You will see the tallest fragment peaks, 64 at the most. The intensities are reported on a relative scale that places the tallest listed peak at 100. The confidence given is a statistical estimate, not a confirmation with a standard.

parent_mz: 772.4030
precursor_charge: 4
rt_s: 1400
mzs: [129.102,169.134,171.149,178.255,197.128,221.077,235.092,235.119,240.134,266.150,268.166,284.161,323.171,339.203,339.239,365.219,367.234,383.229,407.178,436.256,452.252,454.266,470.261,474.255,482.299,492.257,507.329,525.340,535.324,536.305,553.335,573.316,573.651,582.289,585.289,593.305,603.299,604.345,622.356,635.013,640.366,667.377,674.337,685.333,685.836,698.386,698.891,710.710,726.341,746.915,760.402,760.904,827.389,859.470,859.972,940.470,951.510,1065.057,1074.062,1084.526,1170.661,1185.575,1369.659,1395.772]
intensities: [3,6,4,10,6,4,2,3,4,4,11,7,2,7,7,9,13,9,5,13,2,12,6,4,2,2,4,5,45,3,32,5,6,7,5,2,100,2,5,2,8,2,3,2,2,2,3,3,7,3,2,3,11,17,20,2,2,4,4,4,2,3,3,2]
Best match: VVKDRTQQSKPQPPQPSTGSLTGSPHLSE
Conf.: highly likely, 90%
Formula: C131H216N40O46
Theoretical neutral mass: 3085.5792 Da
Explained intensity: 24%
Bond coverage: 11 of 28
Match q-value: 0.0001
Source protein: FERM, ARHGEF and pleckstrin domain-containing protein 1 (FARP1, Q9Y4F1)
Location: 454-482
Taxon: Homo sapiens
Neutral mass: 3085.583 Da
Order not fixed by the main ion series: V1-K10, P11-Q12, P14-Q15, P16-S17, G19-S20, G23-S24, P25-L27, S28-E29
Fragment matches: 235.092 is y2, 582.289 is y5, 726.341 is y7, 827.389 is y8, 940.470 is y9, 1084.526 is y11, 1185.575 is y12, 1369.659 is y14, 685.333 is y14++, 1170.661 is b10, 1395.772 is b12, 698.386 is b12++, 746.915 is b13++, 859.470 is b15++, 573.316 is b15+++, 951.510 is b17++, 1074.062 is b20++, 1065.057 is b20-H2O++, 171.149 is a2, 573.651 is b15+++ iso1, 685.836 is y14++ iso1, 698.891 is b12++ iso1, 859.972 is b15++ iso1

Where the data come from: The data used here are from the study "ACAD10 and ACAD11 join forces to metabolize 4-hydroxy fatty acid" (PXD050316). The sample analysed here came from Homo sapiens. The digesting enzyme was Glu-C. The instrument in this experiment was Orbitrap Fusion Lumos; ions were fragmented by HCD.